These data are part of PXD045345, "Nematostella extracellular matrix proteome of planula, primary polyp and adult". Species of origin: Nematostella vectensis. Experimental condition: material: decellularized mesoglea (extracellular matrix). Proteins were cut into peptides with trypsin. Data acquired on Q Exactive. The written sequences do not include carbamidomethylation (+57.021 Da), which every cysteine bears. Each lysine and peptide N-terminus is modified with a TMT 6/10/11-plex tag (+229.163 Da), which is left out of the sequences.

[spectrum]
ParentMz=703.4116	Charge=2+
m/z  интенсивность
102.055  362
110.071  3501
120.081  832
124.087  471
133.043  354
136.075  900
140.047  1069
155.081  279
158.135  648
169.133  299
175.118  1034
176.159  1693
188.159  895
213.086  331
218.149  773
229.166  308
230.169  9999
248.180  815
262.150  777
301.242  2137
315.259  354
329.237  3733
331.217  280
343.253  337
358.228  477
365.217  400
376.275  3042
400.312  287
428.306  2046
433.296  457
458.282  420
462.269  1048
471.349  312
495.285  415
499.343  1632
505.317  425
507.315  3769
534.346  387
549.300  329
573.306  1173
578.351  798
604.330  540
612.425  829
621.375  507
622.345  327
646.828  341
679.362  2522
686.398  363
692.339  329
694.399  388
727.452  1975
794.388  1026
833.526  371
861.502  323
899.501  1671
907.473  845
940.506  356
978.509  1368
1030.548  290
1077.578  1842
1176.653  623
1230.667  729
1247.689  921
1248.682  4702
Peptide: VVALDGDMK
Confidence: firm, 99%
Alternative assignments: nothing close
Molecular formula: C56[13C]8H110N12[15N]2O18S | Calculated monoisotopic mass: 1404.8052 Da | Intensity explained: 56% | Backbone bonds with an ion: 8 of 8 | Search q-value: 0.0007
What each peak is:
- 230.169: whole tag
- 301.242: a1+
- 329.237: b1+
- 376.275: y1+
- 400.312: a2+
- 428.306: b2+
- 471.349: a3+
- 499.343: b3+
- 507.315: y2+
- 604.330: y3-H2O+
- 612.425: b4+
- 622.345: y3+
- 679.362: y4+
- 694.399: precursor-H2O++
- 727.452: b5+
- 794.388: y5+
- 899.501: b7+
- 907.473: y6+
- 978.509: y7+
- 1030.548: b8+
- 1077.578: y8+